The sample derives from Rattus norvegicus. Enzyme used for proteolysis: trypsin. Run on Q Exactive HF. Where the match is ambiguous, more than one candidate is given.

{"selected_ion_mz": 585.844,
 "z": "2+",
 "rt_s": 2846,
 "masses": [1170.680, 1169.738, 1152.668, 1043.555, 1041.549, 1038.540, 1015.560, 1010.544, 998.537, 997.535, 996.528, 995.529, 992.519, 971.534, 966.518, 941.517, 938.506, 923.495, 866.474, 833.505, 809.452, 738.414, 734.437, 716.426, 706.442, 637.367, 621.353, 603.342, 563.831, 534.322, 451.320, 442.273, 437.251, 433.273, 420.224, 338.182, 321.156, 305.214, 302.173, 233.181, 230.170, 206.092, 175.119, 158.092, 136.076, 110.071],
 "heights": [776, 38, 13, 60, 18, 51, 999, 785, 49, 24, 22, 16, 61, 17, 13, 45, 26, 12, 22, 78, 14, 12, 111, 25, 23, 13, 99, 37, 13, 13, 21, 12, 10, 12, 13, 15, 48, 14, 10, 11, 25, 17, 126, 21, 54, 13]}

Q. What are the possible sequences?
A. (+304.21)-GATSIVYR (confidence 99%)

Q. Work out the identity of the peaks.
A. Y immonium 136.076 | y1-NH3 158.092 | y1 175.119 | tag ion 305.214 | y2-NH3 321.156 | y2 338.182 | y3-NH3 420.224 | b2 433.273 | y3 437.251 | b3 534.322 | b4-H2O 603.342 | b4 621.353 | y5 637.367 | a5 706.442 | b5-H2O 716.426 | b5 734.437 | y6 738.414 | y7 809.452 | b6 833.505 | p 1170.680